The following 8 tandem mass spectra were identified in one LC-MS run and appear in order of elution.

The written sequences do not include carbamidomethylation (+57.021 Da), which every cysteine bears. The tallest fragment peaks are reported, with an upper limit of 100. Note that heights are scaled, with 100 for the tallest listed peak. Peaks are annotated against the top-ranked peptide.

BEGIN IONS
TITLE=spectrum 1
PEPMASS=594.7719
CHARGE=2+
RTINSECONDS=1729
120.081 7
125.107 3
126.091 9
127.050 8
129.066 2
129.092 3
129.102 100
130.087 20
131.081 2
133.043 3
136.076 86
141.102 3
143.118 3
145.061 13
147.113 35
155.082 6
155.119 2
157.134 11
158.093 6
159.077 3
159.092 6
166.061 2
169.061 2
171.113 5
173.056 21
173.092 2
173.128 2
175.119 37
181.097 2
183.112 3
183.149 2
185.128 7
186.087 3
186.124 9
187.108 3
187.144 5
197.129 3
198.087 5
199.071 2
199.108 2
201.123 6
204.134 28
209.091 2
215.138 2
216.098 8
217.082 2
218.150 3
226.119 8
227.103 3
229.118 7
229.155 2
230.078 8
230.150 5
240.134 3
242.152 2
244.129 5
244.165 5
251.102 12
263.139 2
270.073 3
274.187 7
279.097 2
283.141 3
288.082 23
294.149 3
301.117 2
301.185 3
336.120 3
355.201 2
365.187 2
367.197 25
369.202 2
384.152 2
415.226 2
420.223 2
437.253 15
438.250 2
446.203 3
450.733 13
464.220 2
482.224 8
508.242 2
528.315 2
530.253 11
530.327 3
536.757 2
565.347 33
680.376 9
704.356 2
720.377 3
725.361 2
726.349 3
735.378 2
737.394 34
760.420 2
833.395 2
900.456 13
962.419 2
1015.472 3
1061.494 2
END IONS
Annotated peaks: 136.08 = imm(Y), 145.06 = a2, 158.09 = y1-17, 173.06 = b2, 175.12 = y1, 270.07 = b3-18, 274.19 = y2, 288.08 = b3, 336.12 = internal GDY, 369.20 = y6^2, 420.22 = y3-17, 437.25 = y3, 450.73 = y7^2, 508.24 = y8^2, 536.76 = y9^2, 565.35 = y4, 680.38 = y5, 720.38 = y6-17, 737.39 = y6, 900.46 = y7
Best match: DGDYGDKYVR selected as M+1
Probability: 99%
Modified residues: none
Explained intensity: 40%

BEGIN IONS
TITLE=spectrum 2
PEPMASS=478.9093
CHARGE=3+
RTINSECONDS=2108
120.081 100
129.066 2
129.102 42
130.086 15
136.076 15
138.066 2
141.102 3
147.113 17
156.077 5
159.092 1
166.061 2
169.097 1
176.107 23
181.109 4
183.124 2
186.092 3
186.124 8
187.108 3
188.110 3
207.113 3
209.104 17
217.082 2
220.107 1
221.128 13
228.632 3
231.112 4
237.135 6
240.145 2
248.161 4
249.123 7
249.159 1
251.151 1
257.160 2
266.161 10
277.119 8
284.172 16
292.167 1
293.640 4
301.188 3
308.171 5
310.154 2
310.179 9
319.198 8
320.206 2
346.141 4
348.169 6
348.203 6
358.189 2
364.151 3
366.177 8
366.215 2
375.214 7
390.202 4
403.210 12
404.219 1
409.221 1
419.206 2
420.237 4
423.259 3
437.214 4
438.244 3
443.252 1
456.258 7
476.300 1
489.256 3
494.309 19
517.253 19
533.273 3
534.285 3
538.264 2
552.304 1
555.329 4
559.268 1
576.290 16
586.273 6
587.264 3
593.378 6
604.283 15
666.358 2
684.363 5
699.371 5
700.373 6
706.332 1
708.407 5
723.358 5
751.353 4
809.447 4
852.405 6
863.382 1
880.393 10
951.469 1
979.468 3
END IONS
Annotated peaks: 120.08 = imm(F), 129.10 = y1-18, 130.09 = y1-17, 136.08 = imm(Y), 147.11 = y1, 181.11 = internal HA-28, 183.12 = b1, 209.10 = internal HA, 228.63 = y4^2, 237.14 = internal VH, 240.15 = b2, 248.16 = y2, 249.12 = internal FE-28, 277.12 = internal FE, 293.64 = b5-18^2, 301.19 = y3-18, 308.17 = internal VHA, 310.15 = internal HAT, 319.20 = y3, 346.14 = internal SFE-18, 348.17 = internal EVH-18, 364.15 = internal SFE, 366.18 = internal EVH, 375.21 = a3, 403.21 = b3, 409.22 = internal VHAT, 437.21 = internal EVHA, 438.24 = y4-18, 456.26 = y4, 489.26 = a4, 517.25 = b4, 555.33 = y5, 576.29 = a5, 586.27 = b5-18, 587.26 = b5-17, 604.28 = b5, 666.36 = y6-18, 684.36 = y6, 723.36 = a6, 751.35 = b6, 852.41 = a7, 880.39 = b7, 951.47 = a8, 979.47 = b8
Best match: [Delta:H(2)C(2)]-RGYNSFEVHATK
Probability: 85%
Lower-ranked matches: something else (15%)
Modified residues: an acetaldehyde adduct on the N-terminus
Explained intensity: 67%

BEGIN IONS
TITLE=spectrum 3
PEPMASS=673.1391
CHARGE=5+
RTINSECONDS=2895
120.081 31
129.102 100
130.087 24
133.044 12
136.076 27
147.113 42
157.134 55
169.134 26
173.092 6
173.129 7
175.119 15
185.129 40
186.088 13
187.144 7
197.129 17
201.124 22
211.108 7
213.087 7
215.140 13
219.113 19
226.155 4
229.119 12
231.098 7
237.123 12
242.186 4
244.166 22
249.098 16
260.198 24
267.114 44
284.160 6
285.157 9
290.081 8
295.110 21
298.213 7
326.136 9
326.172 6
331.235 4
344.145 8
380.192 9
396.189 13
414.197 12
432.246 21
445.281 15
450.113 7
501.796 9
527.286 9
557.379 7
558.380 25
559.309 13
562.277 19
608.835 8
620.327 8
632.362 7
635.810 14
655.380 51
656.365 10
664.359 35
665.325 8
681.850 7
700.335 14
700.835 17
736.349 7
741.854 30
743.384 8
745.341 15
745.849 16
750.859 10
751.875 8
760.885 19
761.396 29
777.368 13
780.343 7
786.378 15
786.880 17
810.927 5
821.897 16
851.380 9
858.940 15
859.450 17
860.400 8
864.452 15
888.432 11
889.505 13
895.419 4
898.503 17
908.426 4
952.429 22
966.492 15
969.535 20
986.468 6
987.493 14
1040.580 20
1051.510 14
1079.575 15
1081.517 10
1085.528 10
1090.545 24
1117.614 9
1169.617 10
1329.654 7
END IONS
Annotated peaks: 120.08 = imm(F), 129.10 = y1-18, 130.09 = y1-17, 147.11 = y1, 284.16 = internal PVS, 432.25 = y4, 562.28 = b10^2, 620.33 = y6, 635.81 = b11^2, 681.85 = y13^2, 700.34 = b12^2, 700.84 = b12^2 iso1, 741.85 = b13-18^2, 750.86 = b13^2, 751.88 = y15-18^2, 760.89 = y15^2, 777.37 = b14-18^2, 786.38 = b14^2, 786.88 = b14^2 iso1, 821.90 = b15^2, 858.94 = y17^2, 864.45 = y8, 1090.55 = y10
Best match: KHETRPSASEFETAAPVSAGSKPEPFSTPSTK selected as M+3
Probability: 90%
Modified residues: none
Explained intensity: 31%

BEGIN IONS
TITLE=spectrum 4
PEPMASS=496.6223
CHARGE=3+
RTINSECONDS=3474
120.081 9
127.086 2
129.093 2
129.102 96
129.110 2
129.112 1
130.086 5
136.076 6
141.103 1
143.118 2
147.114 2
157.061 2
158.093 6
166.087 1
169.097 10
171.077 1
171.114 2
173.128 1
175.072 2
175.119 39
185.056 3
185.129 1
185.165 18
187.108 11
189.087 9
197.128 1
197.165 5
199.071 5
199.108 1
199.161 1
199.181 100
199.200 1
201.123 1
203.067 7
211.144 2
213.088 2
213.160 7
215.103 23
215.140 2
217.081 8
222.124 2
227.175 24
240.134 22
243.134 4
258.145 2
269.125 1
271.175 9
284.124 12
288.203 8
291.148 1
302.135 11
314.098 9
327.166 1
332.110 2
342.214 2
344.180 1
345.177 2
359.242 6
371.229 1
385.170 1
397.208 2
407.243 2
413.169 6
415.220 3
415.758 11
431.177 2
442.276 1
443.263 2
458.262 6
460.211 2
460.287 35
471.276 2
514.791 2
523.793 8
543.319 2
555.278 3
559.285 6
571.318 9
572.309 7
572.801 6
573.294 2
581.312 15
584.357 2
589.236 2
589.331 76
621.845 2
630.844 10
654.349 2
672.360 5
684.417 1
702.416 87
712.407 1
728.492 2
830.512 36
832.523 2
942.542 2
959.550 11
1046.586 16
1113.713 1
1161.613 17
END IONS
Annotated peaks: 129.11 = imm(R), 158.09 = y1-17, 175.07 = internal DS-28, 175.12 = y1, 185.06 = internal DS-18, 185.13 = internal AI, 185.17 = internal IV-28, 187.11 = internal VD-28, 189.09 = internal SE-28, 199.07 = internal SE-18, 199.18 = a2, 203.07 = internal DS, 213.16 = internal IV, 215.10 = internal VD, 215.14 = internal IE-28, 217.08 = internal SE, 227.18 = b2, 240.13 = internal EK-18, 243.13 = internal IE, 258.15 = internal EK, 271.18 = y2-17, 284.12 = internal VDS-18, 288.20 = y2, 302.14 = internal VDS, 314.10 = internal DSE-18, 327.17 = internal SEK-18, 332.11 = internal DSE, 342.21 = y3-17, 344.18 = internal IET, 345.18 = internal SEK, 359.24 = y3, 371.23 = internal EKI, 407.24 = y7-17^2, 415.22 = internal IVDS, 415.76 = y7^2, 431.18 = internal VDSE, 442.28 = y4-18, 443.26 = y4-17, 458.26 = internal SEKI, 460.29 = y4, 471.28 = y8-18^2, 514.79 = y9-18^2, 523.79 = y9^2, 571.32 = y5-18, 572.31 = y5-17, 572.80 = y10-17^2, 581.31 = y10^2, 589.33 = y5, 621.85 = y11-18^2, 630.84 = y11^2, 702.42 = y6, 830.51 = y7, 959.55 = y8, 1046.59 = y9, 1161.61 = y10
Best match: IIVDSEKIETAIR selected as M+1
Probability: 99%
Modified residues: none
Explained intensity: 78%

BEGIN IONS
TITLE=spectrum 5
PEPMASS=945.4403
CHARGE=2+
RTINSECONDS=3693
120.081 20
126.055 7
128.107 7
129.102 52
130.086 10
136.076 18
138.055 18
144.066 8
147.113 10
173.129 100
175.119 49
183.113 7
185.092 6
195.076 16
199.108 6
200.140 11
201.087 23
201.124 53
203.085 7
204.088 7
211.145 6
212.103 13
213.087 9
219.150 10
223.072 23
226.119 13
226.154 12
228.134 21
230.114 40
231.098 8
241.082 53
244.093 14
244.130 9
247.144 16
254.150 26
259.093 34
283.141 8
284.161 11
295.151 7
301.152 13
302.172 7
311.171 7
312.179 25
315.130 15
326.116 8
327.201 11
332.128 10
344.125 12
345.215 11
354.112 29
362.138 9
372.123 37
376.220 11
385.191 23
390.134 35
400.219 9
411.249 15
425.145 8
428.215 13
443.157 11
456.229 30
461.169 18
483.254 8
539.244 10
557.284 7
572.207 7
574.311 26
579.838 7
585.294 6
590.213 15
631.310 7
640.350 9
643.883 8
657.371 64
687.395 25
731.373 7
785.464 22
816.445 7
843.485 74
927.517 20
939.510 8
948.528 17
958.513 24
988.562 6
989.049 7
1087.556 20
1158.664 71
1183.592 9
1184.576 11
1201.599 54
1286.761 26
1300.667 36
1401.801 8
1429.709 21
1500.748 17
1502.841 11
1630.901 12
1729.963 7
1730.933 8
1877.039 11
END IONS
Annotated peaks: 136.08 = imm(Y), 144.07 = a1, 175.12 = y1, 231.10 = a2, 241.08 = b2-18, 259.09 = b2, 295.15 = y2-17, 312.18 = y2, 332.13 = internal MAE, 362.14 = a3, 372.12 = b3-18, 390.13 = b3, 411.25 = y3, 443.16 = b4-18, 461.17 = b4, 557.28 = y4-17, 572.21 = b5-18, 574.31 = y4, 590.21 = b5, 687.40 = y5, 843.49 = y7, 958.51 = y8, 1087.56 = y9, 1183.59 = y10-18, 1184.58 = y10-17, 1201.60 = y10, 1300.67 = y11, 1429.71 = y12, 1500.75 = y13
Best match: [Acetyl]-ESMAEVNEDGVIYVHR
Probability: 90%
Modified residues: acetylation on the N-terminus
Explained intensity: 37%

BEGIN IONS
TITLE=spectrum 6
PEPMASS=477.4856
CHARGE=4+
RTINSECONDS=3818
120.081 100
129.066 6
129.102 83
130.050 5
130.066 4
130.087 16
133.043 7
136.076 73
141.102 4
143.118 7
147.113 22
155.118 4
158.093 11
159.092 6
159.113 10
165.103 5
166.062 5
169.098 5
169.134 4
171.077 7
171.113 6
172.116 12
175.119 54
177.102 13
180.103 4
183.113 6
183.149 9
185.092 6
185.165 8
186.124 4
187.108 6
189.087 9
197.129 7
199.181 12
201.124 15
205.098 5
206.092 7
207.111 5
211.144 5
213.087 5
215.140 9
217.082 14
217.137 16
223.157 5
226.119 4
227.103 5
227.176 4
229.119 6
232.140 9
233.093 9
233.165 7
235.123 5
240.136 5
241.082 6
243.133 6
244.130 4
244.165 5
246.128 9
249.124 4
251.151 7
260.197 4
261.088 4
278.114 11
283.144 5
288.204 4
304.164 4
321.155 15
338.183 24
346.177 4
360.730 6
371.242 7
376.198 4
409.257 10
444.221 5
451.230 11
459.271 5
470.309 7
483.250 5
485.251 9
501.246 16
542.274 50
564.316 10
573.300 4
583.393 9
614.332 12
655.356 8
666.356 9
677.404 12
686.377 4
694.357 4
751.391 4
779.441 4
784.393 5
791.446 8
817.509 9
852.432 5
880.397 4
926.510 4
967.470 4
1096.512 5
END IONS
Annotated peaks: 120.08 = imm(F), 129.10 = b2^2, 133.04 = imm(C(cam)), 136.08 = imm(Y), 143.12 = internal LG-28, 158.09 = y1-17, 171.11 = internal LG, 175.12 = y1, 177.10 = internal GF-28, 205.10 = internal GF, 215.14 = internal IE-28, 243.13 = internal IE, 244.13 = internal KD, 321.16 = y2-17, 338.18 = y2, 485.25 = y3, 542.27 = y4, 573.30 = b5, 655.36 = y5, 784.39 = y6, 880.40 = b7
Best match: KKDSNFCIEELGFYR selected as M+1
Probability: 99%
Modified residues: only the fixed ones
Explained intensity: 47%

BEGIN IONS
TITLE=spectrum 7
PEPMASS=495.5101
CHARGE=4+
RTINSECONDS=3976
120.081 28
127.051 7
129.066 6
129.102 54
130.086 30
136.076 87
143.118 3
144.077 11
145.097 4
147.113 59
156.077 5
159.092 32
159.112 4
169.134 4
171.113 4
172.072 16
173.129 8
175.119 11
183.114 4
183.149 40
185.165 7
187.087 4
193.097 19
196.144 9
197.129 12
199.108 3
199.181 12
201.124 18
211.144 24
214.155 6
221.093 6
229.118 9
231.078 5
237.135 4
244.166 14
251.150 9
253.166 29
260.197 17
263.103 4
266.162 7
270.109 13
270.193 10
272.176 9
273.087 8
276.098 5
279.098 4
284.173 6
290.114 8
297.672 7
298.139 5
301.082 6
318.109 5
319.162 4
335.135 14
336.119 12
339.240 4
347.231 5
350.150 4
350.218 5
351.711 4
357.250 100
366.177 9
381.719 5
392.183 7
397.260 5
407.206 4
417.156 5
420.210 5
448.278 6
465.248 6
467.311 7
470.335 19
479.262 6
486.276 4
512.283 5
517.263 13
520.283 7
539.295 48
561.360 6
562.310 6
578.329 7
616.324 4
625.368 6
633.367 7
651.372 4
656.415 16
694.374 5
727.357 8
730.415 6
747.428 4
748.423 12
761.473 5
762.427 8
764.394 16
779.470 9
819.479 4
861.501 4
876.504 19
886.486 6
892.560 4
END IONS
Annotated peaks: 129.10 = y1-18, 130.09 = y1-17, 136.08 = imm(Y), 147.11 = y1, 175.12 = b3-18^2, 253.17 = b2-17, 266.16 = y2-18, 270.11 = internal PGD, 270.19 = b2, 284.17 = y2, 336.12 = internal GYD, 350.22 = b3-17, 366.18 = internal HLN[Deamidated], 381.72 = y6^2, 392.18 = internal YDI, 397.26 = y3, 465.25 = internal DIVH, 479.26 = internal HLN[Deamidated]L, 512.28 = y4, 539.30 = b5, 625.37 = y5, 727.36 = b7, 762.43 = y6, 861.50 = y7
Best match: LRPGDMGYDIVHLN[Deamidated]LHK
Probability: 99%
Modified residues: deamidation on N14
Explained intensity: 37%

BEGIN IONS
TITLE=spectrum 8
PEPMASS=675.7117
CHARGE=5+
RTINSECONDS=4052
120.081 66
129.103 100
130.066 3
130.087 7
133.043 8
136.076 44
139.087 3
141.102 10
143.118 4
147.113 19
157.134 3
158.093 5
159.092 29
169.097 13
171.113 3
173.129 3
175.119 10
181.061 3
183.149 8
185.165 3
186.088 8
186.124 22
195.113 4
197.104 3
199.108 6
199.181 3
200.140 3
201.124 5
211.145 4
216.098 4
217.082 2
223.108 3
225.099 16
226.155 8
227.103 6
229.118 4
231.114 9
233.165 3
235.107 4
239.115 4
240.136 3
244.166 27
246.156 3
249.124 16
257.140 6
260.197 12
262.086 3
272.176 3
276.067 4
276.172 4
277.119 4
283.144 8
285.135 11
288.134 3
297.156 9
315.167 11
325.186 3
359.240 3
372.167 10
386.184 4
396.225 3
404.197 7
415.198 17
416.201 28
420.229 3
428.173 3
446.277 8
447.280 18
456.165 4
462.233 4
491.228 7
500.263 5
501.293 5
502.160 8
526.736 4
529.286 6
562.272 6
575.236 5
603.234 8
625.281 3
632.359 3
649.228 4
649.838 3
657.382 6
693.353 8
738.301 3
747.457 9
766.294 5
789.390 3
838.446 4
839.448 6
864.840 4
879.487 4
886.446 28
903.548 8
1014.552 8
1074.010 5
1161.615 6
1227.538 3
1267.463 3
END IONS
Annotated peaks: 120.08 = imm(F), 129.10 = y1-18, 130.09 = y1-17, 133.04 = imm(C(cam)), 136.08 = imm(Y), 147.11 = y1, 169.10 = b2-17, 186.12 = b2, 223.11 = b4-17^2, 226.16 = y2-18, 244.17 = y2, 297.16 = b3-18, 315.17 = b3, 325.19 = internal PIN, 372.17 = internal SHF, 386.18 = y3-18, 396.23 = internal PINA, 404.20 = y3, 456.17 = internal GCTH, 462.23 = b4, 491.23 = y4, 500.26 = y13^3, 502.16 = internal PECD, 562.27 = y5, 649.23 = internal PECDF, 649.84 = y11^2, 693.35 = y12^2, 738.30 = b18^3, 789.39 = y7, 864.84 = b14^2, 886.45 = y8, 1014.55 = y9, 1074.01 = y18^2, 1161.62 = y10, 1227.54 = b10
Best match: GKEFYGCTHFPECDFISHFKPINASCPK selected as M+1
Probability: 99%
Modified residues: only the fixed ones
Explained intensity: 53%

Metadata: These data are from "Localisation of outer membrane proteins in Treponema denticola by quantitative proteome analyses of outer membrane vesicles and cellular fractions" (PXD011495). The material is from Treponema denticola ATCC 35405. The proteins underwent trypsin digestion. MS2 spectra: HCD, acquired on Q Exactive.